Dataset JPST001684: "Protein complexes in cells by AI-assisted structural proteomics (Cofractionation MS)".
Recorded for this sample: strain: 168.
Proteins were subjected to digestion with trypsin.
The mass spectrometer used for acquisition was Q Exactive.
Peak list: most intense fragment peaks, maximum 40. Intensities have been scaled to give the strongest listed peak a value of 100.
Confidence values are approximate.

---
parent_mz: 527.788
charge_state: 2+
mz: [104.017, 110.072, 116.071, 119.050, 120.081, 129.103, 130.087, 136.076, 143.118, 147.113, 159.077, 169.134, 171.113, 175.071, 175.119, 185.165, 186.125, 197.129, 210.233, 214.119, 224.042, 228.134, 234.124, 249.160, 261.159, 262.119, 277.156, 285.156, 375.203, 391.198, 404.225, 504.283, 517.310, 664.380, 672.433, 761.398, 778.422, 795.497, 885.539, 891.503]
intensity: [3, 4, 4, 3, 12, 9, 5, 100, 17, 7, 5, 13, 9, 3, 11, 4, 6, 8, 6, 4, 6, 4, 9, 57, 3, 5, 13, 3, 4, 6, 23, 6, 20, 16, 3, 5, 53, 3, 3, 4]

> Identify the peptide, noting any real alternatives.
YLNFISAAR (prob. 99%)

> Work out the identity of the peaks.
120.081 = immonium F, 136.076 = immonium Y, 159.077 = internal-SA, 175.119 = y1, 228.134 = internal-LN, 234.124 = internal-NF-28, 249.160 = a2, 261.159 = internal-FI, 262.119 = internal-NF, 277.156 = b2, 375.203 = internal-LNF, 391.198 = b3, 404.225 = y4, 517.310 = y5, 664.380 = y6, 761.398 = y7-17, 778.422 = y7, 891.503 = y8